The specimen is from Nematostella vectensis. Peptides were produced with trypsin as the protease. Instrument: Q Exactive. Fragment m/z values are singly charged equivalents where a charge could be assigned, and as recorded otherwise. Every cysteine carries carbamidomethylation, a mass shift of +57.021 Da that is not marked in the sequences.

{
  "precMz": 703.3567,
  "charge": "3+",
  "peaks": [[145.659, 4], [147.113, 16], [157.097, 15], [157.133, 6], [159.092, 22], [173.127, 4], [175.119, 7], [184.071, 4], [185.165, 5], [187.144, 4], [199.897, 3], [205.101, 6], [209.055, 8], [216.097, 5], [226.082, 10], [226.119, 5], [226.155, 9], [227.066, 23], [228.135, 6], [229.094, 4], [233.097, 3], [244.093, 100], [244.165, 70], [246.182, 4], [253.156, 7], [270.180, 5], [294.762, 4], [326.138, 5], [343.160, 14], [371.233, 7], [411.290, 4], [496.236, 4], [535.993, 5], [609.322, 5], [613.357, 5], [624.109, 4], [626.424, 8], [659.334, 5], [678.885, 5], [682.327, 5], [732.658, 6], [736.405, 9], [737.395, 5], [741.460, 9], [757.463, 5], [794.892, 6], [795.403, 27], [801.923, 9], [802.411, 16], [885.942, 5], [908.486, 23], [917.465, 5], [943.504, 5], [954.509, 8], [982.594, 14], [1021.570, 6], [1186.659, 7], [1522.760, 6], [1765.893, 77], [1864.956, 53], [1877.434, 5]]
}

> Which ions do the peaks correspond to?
[(147.113, "y1"), (244.165, "y2"), (626.424, "y6"), (757.463, "y7"), (1186.659, "y10"), (678.885, "y12²⁺"), (736.405, "y13²⁺"), (801.923, "y14²⁺"), (1765.893, "y15"), (1864.956, "y16"), (244.093, "b2"), (343.160, "b3"), (226.155, "y2-H2O"), (226.082, "b2-H2O"), (227.066, "b2-NH3"), (326.138, "b3-NH3"), (216.097, "a2"), (157.097, "GV internal"), (228.135, "QV internal"), (270.180, "GVL internal"), (159.092, "imm(W)")]

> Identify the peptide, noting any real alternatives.
* DQVYMDAVDKWMGVLLPK 0.99

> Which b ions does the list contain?
b2 and b3.

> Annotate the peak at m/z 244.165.
Peak at m/z 244.165, assigned y2: the last 2 residues (PK), charge 1+.

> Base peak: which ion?
You are looking at b2 at m/z 244.093, which corresponds to the first 2 residues (DQ), charge 1+.